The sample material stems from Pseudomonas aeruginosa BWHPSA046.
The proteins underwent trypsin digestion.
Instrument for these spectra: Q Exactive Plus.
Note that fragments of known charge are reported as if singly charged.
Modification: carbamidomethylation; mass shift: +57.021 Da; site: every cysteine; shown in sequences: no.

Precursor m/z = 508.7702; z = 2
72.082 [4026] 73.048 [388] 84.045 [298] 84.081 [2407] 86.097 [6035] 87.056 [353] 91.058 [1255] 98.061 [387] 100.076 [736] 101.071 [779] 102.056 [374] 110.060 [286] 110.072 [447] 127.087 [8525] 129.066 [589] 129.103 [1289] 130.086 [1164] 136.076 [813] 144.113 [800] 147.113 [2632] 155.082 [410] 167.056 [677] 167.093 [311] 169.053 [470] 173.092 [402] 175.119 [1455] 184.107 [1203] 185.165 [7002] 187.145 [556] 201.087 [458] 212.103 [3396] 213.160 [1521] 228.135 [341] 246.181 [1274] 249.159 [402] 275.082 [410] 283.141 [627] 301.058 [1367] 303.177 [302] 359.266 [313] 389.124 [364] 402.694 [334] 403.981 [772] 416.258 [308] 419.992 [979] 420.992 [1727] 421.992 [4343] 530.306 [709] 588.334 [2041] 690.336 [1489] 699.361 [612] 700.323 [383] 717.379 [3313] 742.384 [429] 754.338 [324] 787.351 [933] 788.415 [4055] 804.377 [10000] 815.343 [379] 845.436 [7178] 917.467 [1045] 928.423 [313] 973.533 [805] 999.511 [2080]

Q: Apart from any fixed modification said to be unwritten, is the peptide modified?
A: No, nothing to report.

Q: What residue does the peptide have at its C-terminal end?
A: Arginine [R].

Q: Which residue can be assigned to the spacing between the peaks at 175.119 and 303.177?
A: The peaks are 128.058 apart, matching glutamine (Q) with residue mass 128.059.

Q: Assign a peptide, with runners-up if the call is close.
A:
1) VINCNLQR | secure

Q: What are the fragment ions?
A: 72.082 = V immonium | 84.045 = Q-NH3 immonium | 86.097 = L/I immonium | 87.056 = N immonium | 101.071 = Q immonium | 175.119 = y1 | 185.165 = a2 | 213.160 = b2 | 303.177 = y2 | 389.124 = int(NCN) | 402.694 = y6++ | 416.258 = y3 | 530.306 = y4 | 690.336 = y5 | 787.351 = y6-NH3 | 804.377 = y6 | 917.467 = y7

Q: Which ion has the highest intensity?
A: m/z 804.377 is identified as y6, representing the last 6 residues (NCNLQR), charge 1+.

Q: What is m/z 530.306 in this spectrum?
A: At m/z 530.306: y4, corresponding to the last 4 residues (NLQR), charge 1+.

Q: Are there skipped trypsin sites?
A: Count: 0.